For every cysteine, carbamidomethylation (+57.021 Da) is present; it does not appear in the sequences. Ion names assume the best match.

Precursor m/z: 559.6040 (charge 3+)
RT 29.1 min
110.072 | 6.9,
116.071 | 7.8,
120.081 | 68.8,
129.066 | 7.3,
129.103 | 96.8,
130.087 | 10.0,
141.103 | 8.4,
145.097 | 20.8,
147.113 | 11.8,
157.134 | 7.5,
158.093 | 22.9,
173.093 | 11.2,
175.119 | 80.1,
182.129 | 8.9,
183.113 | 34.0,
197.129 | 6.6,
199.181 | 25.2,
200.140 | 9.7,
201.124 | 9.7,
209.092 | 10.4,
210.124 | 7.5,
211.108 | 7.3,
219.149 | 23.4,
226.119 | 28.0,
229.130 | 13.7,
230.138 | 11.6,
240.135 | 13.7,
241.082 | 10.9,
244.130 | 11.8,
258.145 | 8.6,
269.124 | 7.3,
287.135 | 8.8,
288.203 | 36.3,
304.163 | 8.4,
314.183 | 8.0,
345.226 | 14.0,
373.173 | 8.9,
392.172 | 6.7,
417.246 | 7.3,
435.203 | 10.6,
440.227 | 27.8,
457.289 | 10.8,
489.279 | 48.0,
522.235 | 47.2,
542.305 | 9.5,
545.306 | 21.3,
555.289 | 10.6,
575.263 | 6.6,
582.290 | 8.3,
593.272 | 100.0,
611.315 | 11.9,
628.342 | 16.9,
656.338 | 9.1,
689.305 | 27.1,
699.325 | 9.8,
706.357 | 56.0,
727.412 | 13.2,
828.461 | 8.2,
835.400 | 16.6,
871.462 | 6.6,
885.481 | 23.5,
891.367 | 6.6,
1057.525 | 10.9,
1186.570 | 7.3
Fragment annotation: y(1) +R 175.119 | y(2) +E 304.163 | y(3) +M 435.203 | y(4) +S 522.235 | y(5) +A 593.272 | y(6) +I 706.357 | y(7) +E 835.400 | y(1)-NH3 158.093 | y(2)-NH3 287.135 | y(5)-H2O 575.263 | b(2)-H2O 210.124 | b(2)-NH3 211.108 | b(5)-H2O 582.290 | a(2) 200.140 | int(KED) 373.173
Peptide matches:
1) QVKEDNQEIASMER	secure
Modified residues: none
Molecular formula: C67H113N21O27S
Monoisotopic mass: 1675.7835 Da
Precursor error: +3.9 ppm
Share of listed intensity explained: 32%
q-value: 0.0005
Source protein: Intraflagellar transport protein 74 homolog (Ift74, Q8BKE9)
Position in protein: 311-324
Organism: Mus musculus
Neutral mass: 1675.790 Da
Residues the ladder does not order: Q1-Q7

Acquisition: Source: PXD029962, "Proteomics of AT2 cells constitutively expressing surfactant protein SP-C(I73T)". Sample organism: Mus musculus. Conditions of this sample: strain: C57BL/6J; material: isolated lung alveolar type 2 cells; genotype: Sftpc I73T knock-in (I73T/CreERT). Proteins were subjected to digestion with trypsin. Data were collected with HCD fragmentation on Q Exactive HF.